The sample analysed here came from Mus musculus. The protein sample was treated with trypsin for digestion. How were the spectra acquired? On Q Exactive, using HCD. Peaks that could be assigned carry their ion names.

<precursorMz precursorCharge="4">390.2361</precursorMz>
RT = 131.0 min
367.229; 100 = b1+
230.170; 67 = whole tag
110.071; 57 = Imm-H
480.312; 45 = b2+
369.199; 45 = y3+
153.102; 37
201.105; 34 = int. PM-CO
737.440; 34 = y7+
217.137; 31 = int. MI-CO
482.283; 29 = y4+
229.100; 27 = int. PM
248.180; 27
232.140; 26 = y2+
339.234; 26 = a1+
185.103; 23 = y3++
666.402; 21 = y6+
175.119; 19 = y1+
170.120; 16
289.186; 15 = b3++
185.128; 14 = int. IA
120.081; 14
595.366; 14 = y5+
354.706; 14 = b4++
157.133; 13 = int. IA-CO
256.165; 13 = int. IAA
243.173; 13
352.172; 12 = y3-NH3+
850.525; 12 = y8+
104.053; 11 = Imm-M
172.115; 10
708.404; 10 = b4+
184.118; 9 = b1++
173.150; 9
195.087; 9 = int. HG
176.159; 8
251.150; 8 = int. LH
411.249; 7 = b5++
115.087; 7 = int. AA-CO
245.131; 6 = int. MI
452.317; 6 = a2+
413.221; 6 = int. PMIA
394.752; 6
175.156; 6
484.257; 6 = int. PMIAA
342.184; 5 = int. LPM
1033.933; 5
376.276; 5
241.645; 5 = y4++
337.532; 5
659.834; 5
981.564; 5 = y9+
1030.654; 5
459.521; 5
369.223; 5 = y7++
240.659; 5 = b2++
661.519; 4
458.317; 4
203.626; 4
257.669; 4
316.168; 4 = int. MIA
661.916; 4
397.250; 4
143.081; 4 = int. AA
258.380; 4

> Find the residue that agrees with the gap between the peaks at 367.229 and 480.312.
The difference is 113.083, which corresponds to leucine or isoleucine (L/I), residue mass 113.084.

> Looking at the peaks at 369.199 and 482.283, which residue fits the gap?
gap=113.084; residue=leucine or isoleucine (L/I); residue mass=113.084

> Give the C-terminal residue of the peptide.
Arginine, R.

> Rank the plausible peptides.
(tmt)-HLPMIAALLHGR
Est. probability: 99%

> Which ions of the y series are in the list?
y1, y2, y3, y4, y5, y6, y7, y8 and y9.